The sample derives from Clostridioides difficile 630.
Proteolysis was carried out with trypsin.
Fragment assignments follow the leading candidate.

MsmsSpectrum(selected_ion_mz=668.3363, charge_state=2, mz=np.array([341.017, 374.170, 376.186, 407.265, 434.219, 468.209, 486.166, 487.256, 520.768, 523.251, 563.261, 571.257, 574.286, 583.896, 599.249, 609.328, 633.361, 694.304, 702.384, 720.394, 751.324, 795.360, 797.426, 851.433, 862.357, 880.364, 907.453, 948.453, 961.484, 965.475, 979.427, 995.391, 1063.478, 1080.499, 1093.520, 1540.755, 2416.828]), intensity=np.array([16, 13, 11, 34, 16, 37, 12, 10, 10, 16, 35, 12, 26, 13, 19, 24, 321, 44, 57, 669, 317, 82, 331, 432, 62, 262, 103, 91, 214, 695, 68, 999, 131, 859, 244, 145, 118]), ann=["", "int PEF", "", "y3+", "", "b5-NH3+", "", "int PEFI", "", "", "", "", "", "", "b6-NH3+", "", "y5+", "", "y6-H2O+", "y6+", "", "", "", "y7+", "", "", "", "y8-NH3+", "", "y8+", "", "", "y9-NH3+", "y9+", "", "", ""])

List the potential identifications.
1. AALDNMSPEFIK - high, 99%

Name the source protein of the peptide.
NADP-dependent deshydrogenase (CD630_00650, Q18CF0), residues 195 to 206.

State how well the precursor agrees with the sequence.
Using the theoretical m/z of 668.3343, one obtains an error of +3.0 ppm.

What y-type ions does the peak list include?
y3, y5, y6, y7, y8 and y9.